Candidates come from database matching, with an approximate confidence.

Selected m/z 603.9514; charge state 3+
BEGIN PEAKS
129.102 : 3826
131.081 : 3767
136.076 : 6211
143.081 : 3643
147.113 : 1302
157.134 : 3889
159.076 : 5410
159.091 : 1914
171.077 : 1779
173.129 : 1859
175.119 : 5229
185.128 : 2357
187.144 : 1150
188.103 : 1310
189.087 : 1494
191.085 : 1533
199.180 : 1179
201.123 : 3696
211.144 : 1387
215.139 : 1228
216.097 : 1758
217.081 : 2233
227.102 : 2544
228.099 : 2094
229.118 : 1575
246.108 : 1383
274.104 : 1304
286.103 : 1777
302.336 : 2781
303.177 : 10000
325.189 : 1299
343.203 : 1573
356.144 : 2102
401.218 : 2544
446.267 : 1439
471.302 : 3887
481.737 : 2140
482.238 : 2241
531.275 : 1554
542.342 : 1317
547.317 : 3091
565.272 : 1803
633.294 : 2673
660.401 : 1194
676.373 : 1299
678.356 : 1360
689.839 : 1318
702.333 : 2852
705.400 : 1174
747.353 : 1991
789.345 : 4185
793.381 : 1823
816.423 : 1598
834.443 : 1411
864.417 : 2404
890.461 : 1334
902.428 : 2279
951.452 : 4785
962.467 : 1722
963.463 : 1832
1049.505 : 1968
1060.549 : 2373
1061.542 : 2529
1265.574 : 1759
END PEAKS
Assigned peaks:
131.081 a2
159.076 b2
175.119 y1
216.097 int. GSA
228.099 b3-H2O
246.108 b3
274.104 int. SAD
303.177 y2
565.272 y4
633.294 y10++
689.839 y11++
702.333 y5
747.353 y12++
1049.505 y8
Possible peptides:
  TGSADLSEFLSHFDQR	0.99
Chemical formula: C78H116N22O28; Precursor mass error: -0.3 ppm; Matched intensity: 29%; Backbone bonds with an ion: 10 of 15; Observed mass: 1808.832 Da

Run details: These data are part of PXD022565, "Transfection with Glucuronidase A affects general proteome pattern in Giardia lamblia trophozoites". The biological source of the sample is Giardia duodenalis assemblage B. Conditions of this sample: strain: WBC6; material: trophozoites; genotype: wild type (untransfected); medium: modified TYI-S-33. Protease: trypsin. The instrument in this experiment was Q Exactive HF; ions were fragmented by HCD.